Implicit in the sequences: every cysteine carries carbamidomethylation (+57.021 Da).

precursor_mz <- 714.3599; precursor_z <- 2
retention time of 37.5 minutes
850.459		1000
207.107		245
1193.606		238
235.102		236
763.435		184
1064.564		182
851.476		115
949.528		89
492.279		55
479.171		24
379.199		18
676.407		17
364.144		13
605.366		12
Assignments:
207.107 a2
235.102 b2
364.144 b3
379.199 y3
479.171 b4
492.279 y4
605.366 y5
676.407 y6
763.435 y7
850.459 y8
851.476 y8 iso1
949.528 y9
1064.564 y10
1193.606 y11
Best hit: YAEDVSSAIIFGR [secure, 99%]
PTMs: none
Theoretical neutral mass: 1426.7092 Da
Mass error: -2.8 ppm
Bonds covered: 9 of 12
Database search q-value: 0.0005
Protein: Cytosol aminopeptidase domain-containing protein (COLO4_18809, A0A1R3J7R5)
Location: 256-268
Protein's organism: Corchorus olitorius
Order taken from the database: Y1-A2, F11-R13

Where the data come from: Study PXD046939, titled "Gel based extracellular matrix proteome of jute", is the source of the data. Sampled organism(s): Corchorus olitorius. Recorded for this sample: strain: O-4; material: seedling. The protease used was trypsin. Instrument for these spectra: TripleTOF 6600.